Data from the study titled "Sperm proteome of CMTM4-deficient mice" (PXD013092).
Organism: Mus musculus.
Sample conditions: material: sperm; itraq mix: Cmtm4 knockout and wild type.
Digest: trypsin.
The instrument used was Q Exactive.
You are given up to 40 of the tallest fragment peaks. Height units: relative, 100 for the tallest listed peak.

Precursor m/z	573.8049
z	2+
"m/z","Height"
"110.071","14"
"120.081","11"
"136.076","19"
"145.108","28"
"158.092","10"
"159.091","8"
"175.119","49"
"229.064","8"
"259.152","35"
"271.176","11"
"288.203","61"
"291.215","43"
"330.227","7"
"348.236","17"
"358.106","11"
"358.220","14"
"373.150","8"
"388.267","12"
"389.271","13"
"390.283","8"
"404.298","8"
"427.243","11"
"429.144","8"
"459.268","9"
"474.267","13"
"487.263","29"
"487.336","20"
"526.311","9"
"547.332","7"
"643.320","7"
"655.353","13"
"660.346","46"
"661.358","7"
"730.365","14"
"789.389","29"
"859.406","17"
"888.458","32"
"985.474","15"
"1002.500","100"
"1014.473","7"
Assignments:
  175.119 y1
  288.203 y2
  474.267 y4
  660.346 y5
  789.389 y6
  888.458 y7
  259.152 b1
  358.220 b2
  487.263 b3
  730.365 b5
  859.406 b6
  158.092 y1-NH3
  271.176 y2-NH3
  643.320 y5-NH3
  330.227 a2
  459.268 a3
  373.150 internal-EWG
  159.091 imm(W)
  145.108 whole tag
Ranking:
1) [+144.1021]-NVEWGEIR - 99%
Monoisotopic mass: 1145.5951 Da | Precursor mass error: +0.1 ppm | Explained intensity: 54% | Bond coverage: 7 of 7 | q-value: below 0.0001 | Source protein: N-acetylgalactosaminyltransferase 7 (Galnt7, Q80VA0) | Protein positions: 531-538 | Species: Mus musculus | Measured neutral mass: 1145.595 Da | Order not fixed by the main ion series: none